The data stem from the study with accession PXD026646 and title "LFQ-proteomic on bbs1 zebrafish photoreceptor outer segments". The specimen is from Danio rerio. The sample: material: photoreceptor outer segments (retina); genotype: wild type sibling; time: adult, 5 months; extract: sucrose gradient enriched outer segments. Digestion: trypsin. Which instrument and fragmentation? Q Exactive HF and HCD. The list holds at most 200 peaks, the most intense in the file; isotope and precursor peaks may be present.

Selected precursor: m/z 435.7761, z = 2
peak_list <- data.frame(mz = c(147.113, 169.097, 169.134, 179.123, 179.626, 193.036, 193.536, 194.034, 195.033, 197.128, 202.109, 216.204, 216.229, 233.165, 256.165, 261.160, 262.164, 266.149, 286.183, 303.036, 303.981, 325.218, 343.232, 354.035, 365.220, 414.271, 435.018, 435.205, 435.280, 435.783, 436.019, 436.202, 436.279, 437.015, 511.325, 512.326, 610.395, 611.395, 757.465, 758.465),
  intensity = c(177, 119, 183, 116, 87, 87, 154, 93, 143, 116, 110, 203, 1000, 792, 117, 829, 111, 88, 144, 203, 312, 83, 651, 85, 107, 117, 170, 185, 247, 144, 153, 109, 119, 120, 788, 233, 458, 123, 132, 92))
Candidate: LFVPAPVK
Assignment confidence: 0.99
Elemental formula: C44H71N9O9
Monoisotopic mass: 869.5375 Da
Precursor mass error: +0.2 ppm
Cleavages seen: 6 of 7
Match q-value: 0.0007
Protein match: Phytanoyl-CoA dioxygenase domain-containing protein 1 (phyhd1, Q5U3U0)
Residues: 226-233
Taxon: Danio rerio
Residues the ladder does not order: P6-V7
Peak labels:
147.113: y1+
169.097: internal PA
169.134: internal VP-CO
197.128: internal VP
233.165: a2+
256.165: y5++
261.160: b2+
262.164: b2+ iso1
266.149: internal PAP
343.232: y3+
365.220: internal VPAP
414.271: y4+
511.325: y5+
512.326: y5+ iso1
610.395: y6+
611.395: y6+ iso1
757.465: y7+
758.465: y7+ iso1